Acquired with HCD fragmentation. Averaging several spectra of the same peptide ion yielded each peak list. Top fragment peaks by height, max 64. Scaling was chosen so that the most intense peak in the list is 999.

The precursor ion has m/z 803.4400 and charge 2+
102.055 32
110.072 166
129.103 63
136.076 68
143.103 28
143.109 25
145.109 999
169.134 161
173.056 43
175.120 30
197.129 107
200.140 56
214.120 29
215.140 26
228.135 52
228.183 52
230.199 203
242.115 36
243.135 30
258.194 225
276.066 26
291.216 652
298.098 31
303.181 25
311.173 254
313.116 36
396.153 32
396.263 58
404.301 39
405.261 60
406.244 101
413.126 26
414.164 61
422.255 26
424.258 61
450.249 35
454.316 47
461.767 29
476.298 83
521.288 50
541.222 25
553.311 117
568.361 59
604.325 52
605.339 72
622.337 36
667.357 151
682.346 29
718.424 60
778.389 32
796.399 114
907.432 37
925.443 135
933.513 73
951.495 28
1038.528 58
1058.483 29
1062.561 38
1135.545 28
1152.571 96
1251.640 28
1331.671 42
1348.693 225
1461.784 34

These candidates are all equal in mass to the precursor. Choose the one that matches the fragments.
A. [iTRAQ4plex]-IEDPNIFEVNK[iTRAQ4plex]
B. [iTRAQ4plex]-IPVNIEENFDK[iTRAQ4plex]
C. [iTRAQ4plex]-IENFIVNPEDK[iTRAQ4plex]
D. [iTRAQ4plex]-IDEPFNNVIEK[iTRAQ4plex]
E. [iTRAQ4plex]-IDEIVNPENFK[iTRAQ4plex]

Answer: B, [iTRAQ4plex]-IPVNIEENFDK[iTRAQ4plex]. Matched fragment ions of the b and y series: 4 for A, 13 for B, 5 for C, 3 for D and 3 for E.

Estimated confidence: very strong, 99%
Identified fragments:
* 102.055 = immonium E
* 145.109 = tag ion
* 169.134 = internal PV-CO
* 197.129 = internal PV
* 200.140 = internal NI-CO
* 214.120 = internal VN
* 215.140 = internal IE-CO
* 228.135 = internal NI
* 230.199 = a1
* 243.135 = internal IE
* 258.194 = b1
* 291.216 = y1
* 311.173 = internal PVN
* 406.244 = y2
* 424.258 = internal PVNI
* 454.316 = b3
* 553.311 = y3
* 568.361 = b4
* 667.357 = y4
* 682.346 = internal PVNIEE
* 778.389 = y5-H2O
* 796.399 = y5
* 907.432 = y6-H2O
* 925.443 = y6
* 1038.528 = y7
* 1135.545 = y8-NH3
* 1152.571 = y8
* 1251.640 = y9
* 1331.671 = y10-NH3
* 1348.693 = y10